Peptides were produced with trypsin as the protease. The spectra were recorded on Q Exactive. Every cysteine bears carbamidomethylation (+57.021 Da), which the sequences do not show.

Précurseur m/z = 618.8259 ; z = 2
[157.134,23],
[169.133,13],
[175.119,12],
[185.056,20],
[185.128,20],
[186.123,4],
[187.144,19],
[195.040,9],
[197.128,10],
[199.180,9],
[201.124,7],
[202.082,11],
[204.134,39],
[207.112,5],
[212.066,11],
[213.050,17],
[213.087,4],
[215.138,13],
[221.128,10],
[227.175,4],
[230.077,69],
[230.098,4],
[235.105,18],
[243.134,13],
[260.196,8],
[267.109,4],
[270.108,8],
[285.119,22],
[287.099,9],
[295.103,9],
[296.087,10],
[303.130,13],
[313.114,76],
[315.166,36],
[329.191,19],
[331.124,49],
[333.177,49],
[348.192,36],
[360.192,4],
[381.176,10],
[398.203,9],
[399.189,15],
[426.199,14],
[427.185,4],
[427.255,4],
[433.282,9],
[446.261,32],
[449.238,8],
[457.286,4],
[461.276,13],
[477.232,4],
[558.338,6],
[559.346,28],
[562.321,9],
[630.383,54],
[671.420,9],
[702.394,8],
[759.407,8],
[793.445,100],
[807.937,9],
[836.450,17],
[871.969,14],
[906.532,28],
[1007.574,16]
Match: DNTLYALIEGK, 0.99
Calculated mass: 1235.6398 Da | Bonds covered: 8 of 10 | Measured neutral mass: 1235.637 Da
Annotation: AL-CO internal (157.134) | AL internal (185.128) | y(2)-H2O (186.123) | TL-CO internal (187.144) | TL-H2O internal (197.128) | LI-CO internal (199.180) | a(2) (202.082) | y(2) (204.134) | YA-CO internal (207.112) | b(2)-H2O (212.066) | b(2)-NH3 (213.050) | TL internal (215.138) | LI internal (227.175) | b(2) (230.077) | YA internal (235.105) | IE internal (243.134) | a(3) (303.130) | b(3)-H2O (313.114) | y(3)-H2O (315.166) | b(3) (331.124) | y(3) (333.177) | LYA internal (348.192) | b(4)-H2O (426.199) | b(4)-NH3 (427.185) | ALIE internal (427.255) | y(4) (446.261) | TLYA internal (449.238) | LYAL internal (461.276) | y(5) (559.346) | y(6) (630.383) | y(7) (793.445) | y(8) (906.532) | y(9) (1007.574)